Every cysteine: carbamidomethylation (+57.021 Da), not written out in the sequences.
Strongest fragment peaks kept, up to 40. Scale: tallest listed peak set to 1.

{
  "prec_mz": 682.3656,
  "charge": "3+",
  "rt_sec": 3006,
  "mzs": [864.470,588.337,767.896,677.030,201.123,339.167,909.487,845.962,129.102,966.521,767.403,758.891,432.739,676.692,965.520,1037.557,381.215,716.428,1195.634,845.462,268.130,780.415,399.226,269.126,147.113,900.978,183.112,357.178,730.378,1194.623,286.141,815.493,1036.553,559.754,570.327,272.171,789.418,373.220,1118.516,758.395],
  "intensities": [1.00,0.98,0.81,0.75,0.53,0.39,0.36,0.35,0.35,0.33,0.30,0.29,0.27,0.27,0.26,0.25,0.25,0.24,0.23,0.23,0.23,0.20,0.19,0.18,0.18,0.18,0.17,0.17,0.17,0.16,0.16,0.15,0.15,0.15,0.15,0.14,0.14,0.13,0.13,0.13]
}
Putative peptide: IPSTLPGNAGTATPSGHLTPR, 0.90
Molecular formula: C88H145N27O29
Intensity explained: 34%
Backbone bonds with an ion: 7 of 20
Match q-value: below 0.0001
Measured neutral mass: 2044.075 Da
Fragment assignments: internal PST-H2O at 268.130 | internal PGN at 269.126 | y2 at 272.171 | internal PST at 286.141 | internal ATPS at 357.178 | y3 at 373.220 | b4-H2O at 381.215 | b4 at 399.226 | y8^2 at 432.739 | precursor-NH3^3 at 676.692 | y16-H2O^2 at 758.395 | y8 at 864.470 | y9 at 965.520 | y10 at 1036.553 | y12 at 1194.623 | y12 iso1 at 1195.634

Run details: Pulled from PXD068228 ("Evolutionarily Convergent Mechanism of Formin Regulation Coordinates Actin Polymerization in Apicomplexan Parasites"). The sample derives from Toxoplasma gondii ME49. Recorded for this sample: strain: ME49; extract: in-gel tryptic digest. Proteins were proteolysed with trypsin. Instrument | Orbitrap Eclipse.